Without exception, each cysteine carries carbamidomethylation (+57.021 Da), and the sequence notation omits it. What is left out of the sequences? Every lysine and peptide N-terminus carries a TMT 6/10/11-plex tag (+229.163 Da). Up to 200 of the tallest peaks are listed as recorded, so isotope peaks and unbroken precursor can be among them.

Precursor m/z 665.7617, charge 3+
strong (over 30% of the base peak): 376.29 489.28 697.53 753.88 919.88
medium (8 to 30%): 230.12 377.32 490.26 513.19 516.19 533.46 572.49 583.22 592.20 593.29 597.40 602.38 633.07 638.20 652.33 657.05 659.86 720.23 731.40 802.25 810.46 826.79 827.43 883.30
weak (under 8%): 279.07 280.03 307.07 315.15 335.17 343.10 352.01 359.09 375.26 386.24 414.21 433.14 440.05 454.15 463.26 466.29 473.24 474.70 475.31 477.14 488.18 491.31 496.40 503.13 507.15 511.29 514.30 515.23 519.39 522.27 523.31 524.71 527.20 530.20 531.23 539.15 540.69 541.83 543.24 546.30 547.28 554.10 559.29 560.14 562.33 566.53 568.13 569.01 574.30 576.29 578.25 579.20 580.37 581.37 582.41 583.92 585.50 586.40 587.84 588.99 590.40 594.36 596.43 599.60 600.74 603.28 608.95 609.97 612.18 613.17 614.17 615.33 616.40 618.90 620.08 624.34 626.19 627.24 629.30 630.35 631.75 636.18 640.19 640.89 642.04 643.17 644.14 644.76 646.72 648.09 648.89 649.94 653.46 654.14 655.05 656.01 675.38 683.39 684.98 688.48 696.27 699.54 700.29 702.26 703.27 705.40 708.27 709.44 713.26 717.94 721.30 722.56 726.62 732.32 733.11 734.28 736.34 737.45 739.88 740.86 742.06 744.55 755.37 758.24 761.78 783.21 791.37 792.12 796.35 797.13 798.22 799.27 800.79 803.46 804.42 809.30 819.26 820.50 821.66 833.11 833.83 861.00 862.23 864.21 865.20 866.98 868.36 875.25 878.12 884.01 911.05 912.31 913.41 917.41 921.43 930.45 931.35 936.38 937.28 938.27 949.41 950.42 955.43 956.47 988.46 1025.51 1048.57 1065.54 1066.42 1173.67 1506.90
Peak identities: y1+ +K 376.29, y2+ +L 489.28, y3+ +I 602.38, y4+ +E 731.40, y13++ 826.79, b2+ +LA 414.21, b3+ +V 513.19, b8++ 533.46, b9++ +Q 597.40, b10++ +A 633.07, b11++ +E 697.53, b12+ +I 1506.90, b12++ 753.88, b13++ +L 810.46, b4-NH3+ 652.33, a2+ 386.24, y5+ or b13-NH3++ 802.25, precursor-H2O+++ 659.86, y1+ iso1 377.32, y2+ iso1 490.26, y3+ iso1 603.28, b4-NH3+ iso1 653.46, y4+ iso1 732.32
Peptide call: LAVRPLSVQAEILK - 99%
PTMs: only the fixed ones
Calculated mass: 1994.2658 Da
Precursor mass error: -1.3 ppm
Share of listed intensity explained: 32%
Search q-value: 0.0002

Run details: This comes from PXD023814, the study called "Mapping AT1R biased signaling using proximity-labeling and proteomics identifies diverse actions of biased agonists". The biological material was derived from Homo sapiens. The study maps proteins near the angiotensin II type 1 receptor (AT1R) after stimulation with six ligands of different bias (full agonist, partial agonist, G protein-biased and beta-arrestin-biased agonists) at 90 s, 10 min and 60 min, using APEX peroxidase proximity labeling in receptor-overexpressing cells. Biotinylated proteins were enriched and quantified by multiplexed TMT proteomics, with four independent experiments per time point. Recorded for this sample: material: cells (streptavidin-enriched proximity-labeled proteins); genotype: doxycycline-inducible AT1R-APEX overexpression; extract: biotin-streptavidin enrichment; method: TMT multiplexed labeling, Orbitrap. The sample was digested using trypsin. Which fragmentation method? CID. MS2 resolution: low (0.5 m/z tolerance).